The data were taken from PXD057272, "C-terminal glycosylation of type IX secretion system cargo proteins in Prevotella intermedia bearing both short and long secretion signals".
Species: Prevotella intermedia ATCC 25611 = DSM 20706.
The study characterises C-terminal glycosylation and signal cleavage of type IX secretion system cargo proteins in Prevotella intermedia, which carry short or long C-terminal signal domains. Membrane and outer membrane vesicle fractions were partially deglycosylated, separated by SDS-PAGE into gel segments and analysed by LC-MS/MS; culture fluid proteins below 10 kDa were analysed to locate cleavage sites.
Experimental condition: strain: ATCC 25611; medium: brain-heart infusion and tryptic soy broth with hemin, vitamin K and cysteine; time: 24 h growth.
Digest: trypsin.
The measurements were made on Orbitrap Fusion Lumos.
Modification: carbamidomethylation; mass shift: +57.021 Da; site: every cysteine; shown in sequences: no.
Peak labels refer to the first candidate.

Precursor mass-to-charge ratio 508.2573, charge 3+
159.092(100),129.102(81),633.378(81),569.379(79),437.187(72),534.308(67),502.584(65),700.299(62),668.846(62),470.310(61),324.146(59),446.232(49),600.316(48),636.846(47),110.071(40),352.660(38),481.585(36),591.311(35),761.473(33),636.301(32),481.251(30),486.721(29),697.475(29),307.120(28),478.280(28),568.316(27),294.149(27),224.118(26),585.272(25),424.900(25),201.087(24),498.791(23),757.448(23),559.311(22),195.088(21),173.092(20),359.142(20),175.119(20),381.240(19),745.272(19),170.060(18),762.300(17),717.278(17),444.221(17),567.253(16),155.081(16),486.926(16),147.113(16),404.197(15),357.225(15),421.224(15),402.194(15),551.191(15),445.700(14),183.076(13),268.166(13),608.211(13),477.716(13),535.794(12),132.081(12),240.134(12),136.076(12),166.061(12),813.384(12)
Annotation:
y1	175.119
y3	421.224
y4	534.308
y5	633.378
y6	761.473
y6^2	381.240
y8^2	478.280
y9^2	535.794
y10^2	600.316
y11^2	668.846
y11^3	446.232
b2	324.146
b6	762.300
b7^2	445.700
y3-64	357.225
y3-17	404.197
y4-64	470.310
y5-64	569.379
y6-64	697.475
y10-64^2	568.316
y10-18^2	591.311
y11-64^2	636.846
b7-17^2	437.187
b8-17^2	486.721
precursor-64^3	486.926
precursor-17^3	502.584
internal-GH	195.088
Imm-H	110.071
Imm-W	159.092
Candidates, best first:
1. WHEDGHKVIM(ox)VR (99%)
Modifications: oxidation on M10
Formula: C67H103N21O18S
Explained intensity: 59%
Backbone bonds with an ion: 9 of 11
Stretches of unproven order: G5-H6, M10-V11